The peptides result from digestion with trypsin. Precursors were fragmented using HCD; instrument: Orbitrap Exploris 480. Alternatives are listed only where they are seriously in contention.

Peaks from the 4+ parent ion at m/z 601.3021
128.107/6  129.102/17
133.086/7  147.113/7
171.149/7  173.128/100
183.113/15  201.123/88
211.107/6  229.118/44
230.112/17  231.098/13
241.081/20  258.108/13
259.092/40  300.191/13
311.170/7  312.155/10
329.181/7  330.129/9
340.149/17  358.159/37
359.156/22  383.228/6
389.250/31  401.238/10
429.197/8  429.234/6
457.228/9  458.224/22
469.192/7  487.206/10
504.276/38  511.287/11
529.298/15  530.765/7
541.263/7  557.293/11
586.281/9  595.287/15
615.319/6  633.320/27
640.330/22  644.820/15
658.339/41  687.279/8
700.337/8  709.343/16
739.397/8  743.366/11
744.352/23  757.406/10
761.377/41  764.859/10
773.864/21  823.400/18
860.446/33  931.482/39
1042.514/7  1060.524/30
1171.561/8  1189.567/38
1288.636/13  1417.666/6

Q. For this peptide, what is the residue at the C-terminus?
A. Lysine, i.e. K.

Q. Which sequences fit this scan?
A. TVVTQEVVEEVEEAVQEN(deam)GGKK
ID confidence: 99%
Could also be: none found

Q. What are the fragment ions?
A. 129.102 [y1-18] | 147.113 [y1] | 173.128 [a2] | 183.113 [b2-18] | 201.123 [b2] | 211.107 [EV-18 internal] | 229.118 [EV internal] | 230.112 [TQ internal] | 231.098 [EE-28 internal] | 241.081 [EE-18 internal] | 258.108 [QE internal] | 259.092 [EE internal] | 300.191 [b3] | 311.170 [VTQ-18 internal] | 329.181 [VTQ internal] | 330.129 [EEA internal] | 340.149 [VEE-18 internal] | 358.159 [VEE internal] | 359.156 [TQE internal] | 383.228 [b4-18] | 389.250 [y4] | 401.238 [b4] | 429.197 [VEEA internal] | 457.228 [EVVE internal] | 458.224 [VTQE internal] | 487.206 [EEVE internal] | 504.276 [y5] | 511.287 [b5-18] | 529.298 [b5] | 530.765 [y10^2+] | 586.281 [y11-18^2+] | 595.287 [y11^2+] | 633.320 [y6] | 640.330 [b6-18] | 644.820 [y12^2+] | 658.339 [b6] | 700.337 [y13-18^2+] | 709.343 [y13^2+] | 739.397 [b7-18] | 743.366 [y7-18] | 744.352 [y7-17] | 757.406 [b7] | 761.377 [y7] | 764.859 [y14-18^2+] | 773.864 [y14^2+] | 823.400 [y15^2+] | 860.446 [y8] | 931.482 [y9] | 1042.514 [y10-18] | 1060.524 [y10] | 1171.561 [y11-18] | 1189.567 [y11] | 1288.636 [y12] | 1417.666 [y13]